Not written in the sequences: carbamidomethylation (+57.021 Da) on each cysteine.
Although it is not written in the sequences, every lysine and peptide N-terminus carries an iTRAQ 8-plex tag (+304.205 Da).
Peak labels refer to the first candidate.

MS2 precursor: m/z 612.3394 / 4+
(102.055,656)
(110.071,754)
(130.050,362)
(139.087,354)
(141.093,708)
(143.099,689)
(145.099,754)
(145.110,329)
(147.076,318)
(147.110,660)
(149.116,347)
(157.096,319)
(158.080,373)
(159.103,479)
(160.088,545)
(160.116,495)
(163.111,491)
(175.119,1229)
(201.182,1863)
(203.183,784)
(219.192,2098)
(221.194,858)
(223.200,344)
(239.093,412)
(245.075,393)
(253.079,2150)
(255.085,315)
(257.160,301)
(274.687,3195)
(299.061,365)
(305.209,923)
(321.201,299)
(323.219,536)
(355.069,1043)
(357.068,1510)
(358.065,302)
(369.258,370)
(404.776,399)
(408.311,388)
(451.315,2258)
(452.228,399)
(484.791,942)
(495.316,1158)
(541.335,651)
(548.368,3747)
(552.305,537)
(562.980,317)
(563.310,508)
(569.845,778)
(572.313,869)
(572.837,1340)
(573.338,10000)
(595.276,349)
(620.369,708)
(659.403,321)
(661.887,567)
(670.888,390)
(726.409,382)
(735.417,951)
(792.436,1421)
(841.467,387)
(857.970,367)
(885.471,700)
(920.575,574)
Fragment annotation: 451.315 [y1 +K], 548.368 [y2 +P], 274.687 [y2^2+], 792.436 [y4 +DE], 369.258 [b1^2+ +K], 404.776 [b2^2+ +A], 484.791 [b3^2+ +C], 541.335 [b4^2+ +I], 569.845 [b5^2+ +G], 620.369 [b6^2+ +T], 670.888 [b7^2+ +T], 735.417 [b8^2+ +E], 885.471 [b11^2+ +NAD], 659.403 [y3-H2O], 661.887 [b7-H2O^2+], 726.409 [b8-H2O^2+], 102.055 [immonium E], 305.209 [tag ion]
Match: KACIGTTENADEPK, probability 0.99
Modified residues: only the fixed ones; Elemental formula: C83[13C]21H176N27[15N]3O34S; Precursor error: -0.7 ppm; Bonds covered: 12 of 13; Observed mass: 2445.328 Da

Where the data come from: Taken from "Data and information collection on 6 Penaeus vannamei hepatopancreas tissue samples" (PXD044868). The sample was taken from Penaeus vannamei. Sample conditions: material: hepatopancreas; treatment: white spot syndrome virus infection; time: 12 h post infection. The peptides come from proteins digested with trypsin. Acquisition instrument: Q Exactive HF.